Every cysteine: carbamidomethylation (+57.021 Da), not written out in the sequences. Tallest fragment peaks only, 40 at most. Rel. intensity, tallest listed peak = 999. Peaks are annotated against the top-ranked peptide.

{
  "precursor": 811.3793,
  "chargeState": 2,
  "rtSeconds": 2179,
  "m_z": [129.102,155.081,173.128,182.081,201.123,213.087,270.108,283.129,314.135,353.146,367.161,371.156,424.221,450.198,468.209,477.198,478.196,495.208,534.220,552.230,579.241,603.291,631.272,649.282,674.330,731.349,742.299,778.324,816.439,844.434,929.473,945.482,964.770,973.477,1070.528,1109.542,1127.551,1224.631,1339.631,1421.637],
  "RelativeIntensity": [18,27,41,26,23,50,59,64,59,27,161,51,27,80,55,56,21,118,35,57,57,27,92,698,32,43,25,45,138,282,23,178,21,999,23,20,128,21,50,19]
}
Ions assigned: 973.477 (b9) | 649.282 (y6) | 844.434 (b8) | 945.482 (a9) | 367.161 (int(PGPD)) | 816.439 (a8) | 1127.551 (b11) | 495.208 (y4) | 631.272 (y6-H2O) | 283.129 (y2) | 314.135 (int(PDT)) | 270.108 (int(GPD)) | 552.230 (y5) | 477.198 (y4-H2O) | 468.209 (int(PGPDT)) | 371.156 (int(GPDT)) | 213.087 (int(PD)) | 1339.631 (b13) | 778.324 (y7) | 731.349 (b7) | 173.128 (a2) | 534.220 (y5-H2O) | 674.330 (b6) | 603.291 (b5) | 155.081 (int(PG)) | 182.081 (y1) | 201.123 (b2) | 1070.528 (b10) | 1109.542 (b11-H2O) | 1421.637 (y13)
Candidate: TVMRDAGIEPGPDTY
Probability correct: 99%
Other candidates: none
Modifications: none | Theoretical neutral mass: 1620.7454 Da | Precursor mass error: -0.8 ppm | Explained intensity: 92% | Bond coverage: 10 of 14 | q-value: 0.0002 | Protein's organism: Homo sapiens | Observed mass: 1620.744 Da | Residues whose order the peaks leave open: T1-V2, M3-D5, P12-D13

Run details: The sample originates from Homo sapiens. Sample details: strain: HEK 293T; extract: chymotrypsin digest. Peptides were produced with chymotrypsin as the protease. Acquired on Q Exactive with HCD.